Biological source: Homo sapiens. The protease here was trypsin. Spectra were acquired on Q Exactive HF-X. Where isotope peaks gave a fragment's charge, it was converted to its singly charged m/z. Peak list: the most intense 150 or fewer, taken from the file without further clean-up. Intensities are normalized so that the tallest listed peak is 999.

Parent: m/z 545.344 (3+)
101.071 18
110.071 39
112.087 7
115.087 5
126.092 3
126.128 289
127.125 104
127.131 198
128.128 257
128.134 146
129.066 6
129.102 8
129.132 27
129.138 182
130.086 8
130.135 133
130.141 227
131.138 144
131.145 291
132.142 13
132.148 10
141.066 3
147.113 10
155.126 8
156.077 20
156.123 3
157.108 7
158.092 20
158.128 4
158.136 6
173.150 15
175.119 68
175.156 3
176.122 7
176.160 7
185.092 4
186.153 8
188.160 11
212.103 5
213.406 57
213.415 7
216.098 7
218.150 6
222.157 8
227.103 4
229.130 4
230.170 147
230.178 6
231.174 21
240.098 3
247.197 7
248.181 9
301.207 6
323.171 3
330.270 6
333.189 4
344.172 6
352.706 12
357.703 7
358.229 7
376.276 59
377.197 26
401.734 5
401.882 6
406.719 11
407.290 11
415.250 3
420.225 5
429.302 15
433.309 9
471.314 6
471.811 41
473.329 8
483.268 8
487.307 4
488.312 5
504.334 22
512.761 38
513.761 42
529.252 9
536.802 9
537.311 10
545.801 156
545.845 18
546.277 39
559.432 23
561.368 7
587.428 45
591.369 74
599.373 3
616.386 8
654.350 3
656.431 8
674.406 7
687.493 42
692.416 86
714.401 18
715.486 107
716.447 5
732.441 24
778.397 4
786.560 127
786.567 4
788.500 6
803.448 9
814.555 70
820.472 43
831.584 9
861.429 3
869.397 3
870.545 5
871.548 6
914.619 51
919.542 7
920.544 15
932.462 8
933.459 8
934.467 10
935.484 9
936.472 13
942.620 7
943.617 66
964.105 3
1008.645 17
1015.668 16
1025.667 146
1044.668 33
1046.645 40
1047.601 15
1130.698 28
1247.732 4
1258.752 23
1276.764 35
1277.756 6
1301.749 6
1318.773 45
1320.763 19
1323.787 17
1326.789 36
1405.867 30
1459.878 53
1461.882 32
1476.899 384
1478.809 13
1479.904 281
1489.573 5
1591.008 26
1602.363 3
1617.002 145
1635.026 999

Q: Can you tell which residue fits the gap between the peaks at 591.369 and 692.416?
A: Here the gap is 101.047, a match for threonine (T) with its residue mass of 101.048.

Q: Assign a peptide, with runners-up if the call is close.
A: [TMT6plex]-K[TMT6plex]QVQTSQK[TMT6plex]
Est. probability: 0.99
Close rivals: none close

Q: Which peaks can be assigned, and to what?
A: 101.071 (immonium Q), 126.128 (tag reporter), 127.125 (tag reporter), 127.131 (tag reporter), 128.128 (tag reporter), 128.134 (tag reporter), 129.132 (tag reporter), 129.138 (tag reporter), 130.135 (tag reporter), 130.141 (tag reporter), 131.138 (tag reporter), 131.145 (tag reporter), 132.142 (tag reporter isotope), 132.148 (tag reporter isotope), 230.170 (cleaved tag), 231.174 (cleaved tag isotope), 376.276 (y1), 401.734 (y5-H2O²⁺), 471.811 (b4²⁺), 487.307 (y2-NH3), 504.334 (y2), 559.432 (a1), 587.428 (b1), 591.369 (y3), 674.406 (y4-H2O), 687.493 (a2), 692.416 (y4), 715.486 (b2), 786.560 (a3), 803.448 (y5-NH3), 814.555 (b3), 820.472 (y5), 914.619 (a4), 919.542 (y6), 942.620 (b4), 1047.601 (y7), 1130.698 (b6), 1258.752 (b7)

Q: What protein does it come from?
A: Desmoplakin (DSP, P15924), residues 2451 to 2458.

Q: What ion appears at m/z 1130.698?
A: The peak at m/z 1130.698 comes from b6, that is, the first 6 residues (KQVQTS), charge 1+.

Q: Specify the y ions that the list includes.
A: y1, y2, y3, y4, y5, y6 and y7.

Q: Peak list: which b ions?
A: b1, b2, b3, b4, b6 and b7.